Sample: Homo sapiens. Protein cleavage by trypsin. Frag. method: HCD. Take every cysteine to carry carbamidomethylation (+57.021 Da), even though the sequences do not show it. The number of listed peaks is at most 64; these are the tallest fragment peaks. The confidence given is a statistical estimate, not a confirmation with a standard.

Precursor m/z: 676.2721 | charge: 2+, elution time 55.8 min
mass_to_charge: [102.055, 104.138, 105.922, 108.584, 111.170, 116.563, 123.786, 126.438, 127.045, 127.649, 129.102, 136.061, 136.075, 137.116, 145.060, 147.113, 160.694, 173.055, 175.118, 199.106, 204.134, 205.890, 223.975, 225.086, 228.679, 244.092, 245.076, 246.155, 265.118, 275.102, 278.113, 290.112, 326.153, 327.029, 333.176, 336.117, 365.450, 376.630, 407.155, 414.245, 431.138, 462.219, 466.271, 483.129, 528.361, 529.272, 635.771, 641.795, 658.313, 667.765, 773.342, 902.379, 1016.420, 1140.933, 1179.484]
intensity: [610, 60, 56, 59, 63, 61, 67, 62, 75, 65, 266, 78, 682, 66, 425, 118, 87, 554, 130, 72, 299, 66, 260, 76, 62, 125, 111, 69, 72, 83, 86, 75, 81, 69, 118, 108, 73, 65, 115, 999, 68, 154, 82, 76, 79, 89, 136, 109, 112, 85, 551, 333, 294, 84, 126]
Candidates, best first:
* [Carbamyl]-EYNEDEDPAAR [almost certain]
Modifications: carbamylation on the N-terminus | Monoisotopic mass: 1350.5324 Da | Precursor error: -2.0 ppm | Explained intensity: 62% | Backbone bonds with an ion: 9 of 10 | Organism: Homo sapiens | Observed mass: 1350.530 Da
Peak labels:
* 102.055 = imm E
* 136.075 = imm Y
* 145.060 = a1
* 173.055 = b1
* 175.118 = y1
* 244.092 = int. NE
* 245.076 = int. ED
* 246.155 = y2
* 278.113 = int. YN
* 336.117 = b2
* 407.155 = int. YNE
* 414.245 = y4
* 529.272 = y5
* 658.313 = y6
* 667.765 = precursor-17^2
* 773.342 = y7
* 902.379 = y8
* 1016.420 = y9
* 1179.484 = y10